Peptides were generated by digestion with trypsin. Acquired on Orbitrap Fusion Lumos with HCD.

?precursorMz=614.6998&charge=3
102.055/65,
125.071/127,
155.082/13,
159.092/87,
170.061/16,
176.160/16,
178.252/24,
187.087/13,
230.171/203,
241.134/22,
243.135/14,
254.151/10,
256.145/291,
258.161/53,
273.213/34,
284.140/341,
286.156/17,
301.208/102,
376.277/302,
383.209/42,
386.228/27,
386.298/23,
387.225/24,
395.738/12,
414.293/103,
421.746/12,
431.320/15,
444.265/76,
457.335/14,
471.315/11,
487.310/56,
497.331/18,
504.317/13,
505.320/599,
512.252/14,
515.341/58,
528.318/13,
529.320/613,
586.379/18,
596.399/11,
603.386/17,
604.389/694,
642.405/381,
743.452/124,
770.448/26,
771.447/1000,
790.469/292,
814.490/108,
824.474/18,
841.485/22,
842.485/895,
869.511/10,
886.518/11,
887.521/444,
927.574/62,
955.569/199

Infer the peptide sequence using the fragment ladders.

The precursor ion (m/z 614.6998, charge 3+) has a neutral mass of 1841.078 Da.

We read the y series from the C-terminus, starting from water plus a proton (19.018):
y1 376.277: +357.259 = K(+229.16)
y2 505.320: +129.043 = E
y3 604.389: +99.069 = V
y4 790.469: +186.080 = W
y5 887.521: +97.052 = P
Mass difference, last y ion to MH+: 954.56 = a gap, left open

The b series goes from the N-terminus, and its starting value is a proton (1.007):
b1 301.208: +300.201 = A with the terminal +229.16
b2 414.293: +113.085 = L/I
b3 529.320: +115.027 = D
b4 642.405: +113.085 = L/I
b5 771.447: +129.042 = E
b6 842.485: +71.038 = A
b7 955.569: +113.084 = L/I

Peptide: (tmt)-ALDLEALPWVEK(tmt) | calculated mass: 1841.070 Da. The mass differences alone cannot distinguish L from I.

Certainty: confident
What each peak is: 102.055 is imm. E, 159.092 is imm. W, 230.171 is whole tag, 243.135 is int(LE), 256.145 is int(PW-CO), 258.161 is int(WV-CO), 273.213 is a1, 284.140 is int(PW), 286.156 is int(WV), 301.208 is b1, 376.277 is y1, 383.209 is int(PWV), 386.298 is a2, 387.225 is y4-NH3++, 395.738 is y4++, 414.293 is b2, 444.265 is y5++, 487.310 is y2-H2O, 505.320 is y2, 512.252 is int(PWVE), 529.320 is b3, 586.379 is y3-H2O, 604.389 is y3, 642.405 is b4, 743.452 is a5, 771.447 is b5, 790.469 is y4, 814.490 is a6, 824.474 is b6-H2O, 842.485 is b6, 869.511 is y5-H2O, 887.521 is y5, 927.574 is a7, 955.569 is b7